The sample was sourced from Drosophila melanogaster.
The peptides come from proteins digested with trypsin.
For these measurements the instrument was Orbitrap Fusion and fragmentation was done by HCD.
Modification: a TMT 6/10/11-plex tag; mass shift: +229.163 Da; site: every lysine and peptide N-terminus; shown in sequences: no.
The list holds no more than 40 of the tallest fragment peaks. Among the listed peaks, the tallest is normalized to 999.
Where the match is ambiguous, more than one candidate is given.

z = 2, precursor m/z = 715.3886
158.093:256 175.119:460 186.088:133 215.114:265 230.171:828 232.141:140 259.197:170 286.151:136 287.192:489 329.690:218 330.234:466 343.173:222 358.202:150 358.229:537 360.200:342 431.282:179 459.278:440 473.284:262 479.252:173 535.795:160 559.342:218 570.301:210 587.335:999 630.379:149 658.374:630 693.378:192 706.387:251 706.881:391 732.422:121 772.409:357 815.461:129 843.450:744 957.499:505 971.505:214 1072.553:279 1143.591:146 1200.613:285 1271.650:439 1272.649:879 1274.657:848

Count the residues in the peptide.
Residues: 13.

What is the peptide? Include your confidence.
GATQAGQNLGAGR
Reliability: 99%

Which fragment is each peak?
158.093 (y1-NH3); 175.119 (y1); 186.088 (int. GQ); 215.114 (y2-NH3); 230.171 (cleaved tag); 232.141 (y2); 259.197 (a1); 286.151 (y3-NH3); 287.192 (b1); 330.234 (a2); 343.173 (y4-NH3); 358.229 (b2); 360.200 (y4); 431.282 (a3); 459.278 (b3); 473.284 (y5); 559.342 (a4); 587.335 (b4); 630.379 (a5); 658.374 (b5); 706.387 (precursor-H2O²⁺); 706.881 (precursor-NH3²⁺); 772.409 (y8); 815.461 (a7); 843.450 (b7); 957.499 (b8); 971.505 (y10); 1072.553 (y11); 1143.591 (y12)

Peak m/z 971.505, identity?
At m/z 971.505 the ion is y10, which denotes the last 10 residues (QAGQNLGAGR), charge 1+.

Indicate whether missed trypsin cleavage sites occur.
None present.